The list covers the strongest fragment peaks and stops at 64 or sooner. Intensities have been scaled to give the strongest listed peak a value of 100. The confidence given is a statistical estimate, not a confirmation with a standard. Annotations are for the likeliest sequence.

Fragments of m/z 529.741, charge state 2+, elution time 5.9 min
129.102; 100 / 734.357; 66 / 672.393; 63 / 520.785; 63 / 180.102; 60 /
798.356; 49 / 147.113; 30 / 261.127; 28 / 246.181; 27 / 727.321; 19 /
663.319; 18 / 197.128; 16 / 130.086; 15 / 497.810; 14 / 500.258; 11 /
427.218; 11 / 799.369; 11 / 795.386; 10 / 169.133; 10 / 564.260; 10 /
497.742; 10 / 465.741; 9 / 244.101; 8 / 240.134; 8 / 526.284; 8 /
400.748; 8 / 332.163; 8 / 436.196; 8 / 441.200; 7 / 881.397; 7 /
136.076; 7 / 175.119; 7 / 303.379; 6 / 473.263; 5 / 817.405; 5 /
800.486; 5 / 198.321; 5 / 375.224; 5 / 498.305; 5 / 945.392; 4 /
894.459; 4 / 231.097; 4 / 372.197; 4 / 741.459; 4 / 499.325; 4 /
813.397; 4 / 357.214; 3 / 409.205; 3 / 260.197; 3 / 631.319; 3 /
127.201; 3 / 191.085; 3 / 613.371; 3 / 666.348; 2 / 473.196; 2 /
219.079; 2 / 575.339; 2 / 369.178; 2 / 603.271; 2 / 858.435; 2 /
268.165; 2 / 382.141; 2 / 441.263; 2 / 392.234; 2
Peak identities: 175.12 = y1; 436.20 = y3; 564.26 = y4; 727.32 = y5; 798.36 = y6; 945.39 = y7; 473.20 = y7++; 261.13 = b2; 332.16 = b3; 372.20 = y3-CH4SO; 500.26 = y4-CH4SO; 663.32 = y5-CH4SO; 734.36 = y6-CH4SO; 881.40 = y7-CH4SO; 441.20 = y7-CH4SO++; 197.13 = b2-CH4SO; 268.17 = b3-CH4SO; 497.74 = prec-CH4SO++; 136.08 = Imm-Y
Candidate: LM(+15.99)AYQNM(+15.99)R
Chance of being right: 99%
Modifications: oxidation on M2 and oxidation on M7
Chemical formula: C43H71N13O14S2
Calculated mass: 1057.4685 Da
Bond coverage: 6 of 7
From protein: Ferritin (2, A0A2B4SBC9)
Organism: Stylophora pistillata
Precursor neutral mass: 1057.467 Da
Residues the ladder does not order: N6-M7

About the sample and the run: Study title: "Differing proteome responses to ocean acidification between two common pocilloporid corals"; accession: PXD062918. The biological source of the sample is Stylophora pistillata. Sample conditions: material: whole body tissue; treatment: seawater pCO2 ~480 ppm (control); time: 62 days; medium: seawater at 28 C; method: Q Exactive HF, label-free. Peptides were generated by digestion with trypsin. Precursor fragmentation: HCD.